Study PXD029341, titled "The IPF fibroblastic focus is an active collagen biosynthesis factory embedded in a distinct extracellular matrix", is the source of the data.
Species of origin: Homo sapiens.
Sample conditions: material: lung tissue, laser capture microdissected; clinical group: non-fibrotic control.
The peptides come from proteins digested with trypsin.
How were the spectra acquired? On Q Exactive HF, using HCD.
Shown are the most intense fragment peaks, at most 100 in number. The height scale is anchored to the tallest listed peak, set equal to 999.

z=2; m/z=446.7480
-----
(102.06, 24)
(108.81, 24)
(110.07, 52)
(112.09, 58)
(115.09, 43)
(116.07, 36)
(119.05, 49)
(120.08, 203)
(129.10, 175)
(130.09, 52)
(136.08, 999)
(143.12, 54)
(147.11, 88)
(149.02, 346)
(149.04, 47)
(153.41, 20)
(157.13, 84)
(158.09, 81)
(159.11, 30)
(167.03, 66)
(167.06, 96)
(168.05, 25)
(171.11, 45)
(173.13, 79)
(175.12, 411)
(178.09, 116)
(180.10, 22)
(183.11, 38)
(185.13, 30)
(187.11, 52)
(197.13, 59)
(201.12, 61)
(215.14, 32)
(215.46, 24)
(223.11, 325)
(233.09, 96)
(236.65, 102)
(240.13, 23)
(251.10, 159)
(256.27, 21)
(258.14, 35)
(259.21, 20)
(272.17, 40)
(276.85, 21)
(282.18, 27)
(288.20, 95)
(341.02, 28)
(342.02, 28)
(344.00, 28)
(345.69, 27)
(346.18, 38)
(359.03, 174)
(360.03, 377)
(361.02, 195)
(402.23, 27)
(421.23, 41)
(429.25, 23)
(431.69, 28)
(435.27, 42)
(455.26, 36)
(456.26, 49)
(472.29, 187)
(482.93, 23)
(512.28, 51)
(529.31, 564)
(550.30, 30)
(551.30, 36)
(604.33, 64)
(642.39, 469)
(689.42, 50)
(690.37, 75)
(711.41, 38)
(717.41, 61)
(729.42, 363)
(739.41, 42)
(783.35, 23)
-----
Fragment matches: y1 at 175.12, y2 at 288.20, y4 at 472.29, y4++ at 236.65, y5 at 529.31, y6 at 642.39, y7 at 729.42, b2 at 251.10, y1-NH3 at 158.09, y4-NH3 at 455.26, y5-NH3 at 512.28, y7-H2O at 711.41, b2-H2O at 233.09, b3-H2O at 346.18, a2 at 223.11, int. LG-CO at 143.12, int. LG at 171.11, int. SL-CO at 173.13, int. SL-H2O at 183.11, int. SL at 201.12, int. SLG-H2O at 240.13, int. SLG at 258.14, immonium R-NH3 at 112.09, immonium Y at 136.08
Call: YSLGPSLR - almost certain
Mods: none; Chemical formula: C40H65N11O12; Theoretical neutral mass: 891.4814 Da; Mass error: +0.0 ppm; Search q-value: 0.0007; Protein: Inositol 1,4,5-trisphosphate-gated calcium channel ITPR3 (ITPR3, Q14573); Position in protein: 1842-1849; Taxon: Homo sapiens; Neutral mass: 891.481 Da; Residues whose order the peaks leave open: P5-S6